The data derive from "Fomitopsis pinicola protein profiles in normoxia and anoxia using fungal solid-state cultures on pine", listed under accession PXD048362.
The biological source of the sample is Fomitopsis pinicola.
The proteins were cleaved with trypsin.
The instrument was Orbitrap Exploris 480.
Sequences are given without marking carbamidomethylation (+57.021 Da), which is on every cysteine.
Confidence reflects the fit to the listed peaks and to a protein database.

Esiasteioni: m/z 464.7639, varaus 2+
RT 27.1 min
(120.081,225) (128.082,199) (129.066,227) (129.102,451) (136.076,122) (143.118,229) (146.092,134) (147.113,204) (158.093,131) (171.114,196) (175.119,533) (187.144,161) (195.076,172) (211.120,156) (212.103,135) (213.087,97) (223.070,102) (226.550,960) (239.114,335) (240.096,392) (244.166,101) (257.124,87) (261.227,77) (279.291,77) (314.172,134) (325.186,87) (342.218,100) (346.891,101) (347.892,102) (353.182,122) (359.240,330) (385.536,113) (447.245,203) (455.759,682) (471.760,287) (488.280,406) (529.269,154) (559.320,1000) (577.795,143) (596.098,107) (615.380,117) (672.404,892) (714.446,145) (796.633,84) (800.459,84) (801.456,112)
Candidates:
#1 QQLAELAR | secure
Modifications: none; Elemental formula: C39H69N13O13; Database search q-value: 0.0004; Protein: Nonmuscle myosin heavy chain b (DAEQUDRAFT_732373, A0A165LNU6); Neutral mass: 927.513 Da; Order not fixed by the main ion series: L6-A7
Fragment matches: [(158.093, "y1-NH3"), (175.119, "y1"), (239.114, "b2-H2O"), (240.096, "b2-NH3"), (257.124, "b2"), (314.172, "internal-LAE"), (342.218, "a3"), (353.182, "b3-NH3"), (359.240, "y3"), (455.759, "precursor-H2O++"), (488.280, "y4"), (559.320, "y5"), (672.404, "y6"), (800.459, "y7")]